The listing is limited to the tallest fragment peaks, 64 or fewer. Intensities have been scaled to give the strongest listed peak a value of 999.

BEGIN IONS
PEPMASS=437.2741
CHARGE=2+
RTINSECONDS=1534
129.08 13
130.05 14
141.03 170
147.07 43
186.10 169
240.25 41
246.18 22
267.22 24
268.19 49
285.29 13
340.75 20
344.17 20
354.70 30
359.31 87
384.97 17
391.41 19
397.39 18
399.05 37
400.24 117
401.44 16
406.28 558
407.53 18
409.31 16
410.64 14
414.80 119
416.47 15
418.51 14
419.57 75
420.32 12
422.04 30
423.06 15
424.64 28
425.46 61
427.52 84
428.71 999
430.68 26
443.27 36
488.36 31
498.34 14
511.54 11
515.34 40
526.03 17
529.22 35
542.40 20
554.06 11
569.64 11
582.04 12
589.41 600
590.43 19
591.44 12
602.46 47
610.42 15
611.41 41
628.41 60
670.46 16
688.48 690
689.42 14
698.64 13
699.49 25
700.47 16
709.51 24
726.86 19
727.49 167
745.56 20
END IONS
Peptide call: [Carbamidomethyl]-KVTELVK 0.80 / K[Carbamidomethyl]VTELVK 0.10
Interpreted peaks for the leading candidate:
y1 147.07
b1 186.10
y2 246.18
b2-H2O 267.22
b2-NH3 268.19
y3 359.31
precursor-H2O^2+ 428.71
y4 488.36
b4 515.34
y5 589.41
y5 iso1 590.43
b5-NH3 611.41
b5 628.41
y6 688.48
y6 iso1 689.42
a6 699.49
b6-H2O 709.51
b6 727.49

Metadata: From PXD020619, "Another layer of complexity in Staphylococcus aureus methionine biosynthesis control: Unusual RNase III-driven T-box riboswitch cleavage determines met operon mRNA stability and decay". Material from Staphylococcus aureus subsp. aureus str. Newman was analysed. Protease for the digest: trypsin. Fragmentation technique: CID. Fragment masses are of low resolution, good to about 0.5 m/z.